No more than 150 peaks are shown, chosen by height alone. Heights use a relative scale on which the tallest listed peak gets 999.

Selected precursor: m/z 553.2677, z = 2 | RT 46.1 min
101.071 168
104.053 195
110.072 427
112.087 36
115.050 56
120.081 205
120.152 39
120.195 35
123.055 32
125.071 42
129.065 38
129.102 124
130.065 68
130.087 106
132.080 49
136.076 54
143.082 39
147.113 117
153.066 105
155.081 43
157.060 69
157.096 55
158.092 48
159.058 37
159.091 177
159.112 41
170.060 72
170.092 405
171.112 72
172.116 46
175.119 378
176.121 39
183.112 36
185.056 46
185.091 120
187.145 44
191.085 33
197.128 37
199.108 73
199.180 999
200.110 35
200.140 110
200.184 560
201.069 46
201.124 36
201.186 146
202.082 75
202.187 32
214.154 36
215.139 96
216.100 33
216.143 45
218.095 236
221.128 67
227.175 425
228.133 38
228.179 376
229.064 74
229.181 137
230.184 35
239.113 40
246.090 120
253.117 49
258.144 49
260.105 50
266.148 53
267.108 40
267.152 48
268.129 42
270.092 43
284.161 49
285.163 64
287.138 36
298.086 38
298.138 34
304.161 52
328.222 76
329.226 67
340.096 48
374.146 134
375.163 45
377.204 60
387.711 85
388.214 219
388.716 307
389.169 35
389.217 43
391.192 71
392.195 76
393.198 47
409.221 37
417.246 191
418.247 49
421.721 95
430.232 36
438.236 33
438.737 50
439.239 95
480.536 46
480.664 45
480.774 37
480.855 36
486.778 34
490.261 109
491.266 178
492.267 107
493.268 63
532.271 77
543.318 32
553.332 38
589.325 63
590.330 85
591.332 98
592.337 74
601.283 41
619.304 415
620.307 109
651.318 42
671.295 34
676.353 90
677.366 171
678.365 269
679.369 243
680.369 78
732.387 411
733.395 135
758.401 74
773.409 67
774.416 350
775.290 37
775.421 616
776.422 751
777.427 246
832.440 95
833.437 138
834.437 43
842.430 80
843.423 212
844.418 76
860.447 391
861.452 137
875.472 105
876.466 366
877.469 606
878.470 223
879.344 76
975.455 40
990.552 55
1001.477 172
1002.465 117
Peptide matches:
#1 NMQISDLER | 99%
PTMs: none
Formula: C44H76N14O17S
Calculated monoisotopic mass: 1104.5234 Da
Intensity explained: 21%
From protein: RNA helicase (Dmel\CG7878, Q7K4L8)
Location: 397-405
Taxon: Drosophila melanogaster
Measured neutral mass: 1104.521 Da
Order not fixed by the main ion series: N1-M2
Ion assignments:
175.119  y1+
304.161  y2+
417.246  y3+
532.271  y4+
619.304  y5+
732.387  y6+
860.447  y7+
246.090  b2+
374.146  b3+
158.092  y1-NH3+
287.138  y2-NH3+
842.430  y7-H2O+
843.423  y7-NH3+
421.721  y7-H2O++
229.064  b2-NH3+
218.095  a2+
101.071  imm. Q
104.053  imm. M
112.087  imm. R-NH3
176.121  y1+ isotope
418.247  y3+ isotope
620.307  y5+ isotope
733.395  y6+ isotope
861.452  y7+ isotope

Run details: The biological material was derived from Drosophila melanogaster. Cleaved with trypsin. Recorded with HCD fragmentation (instrument: Q Exactive).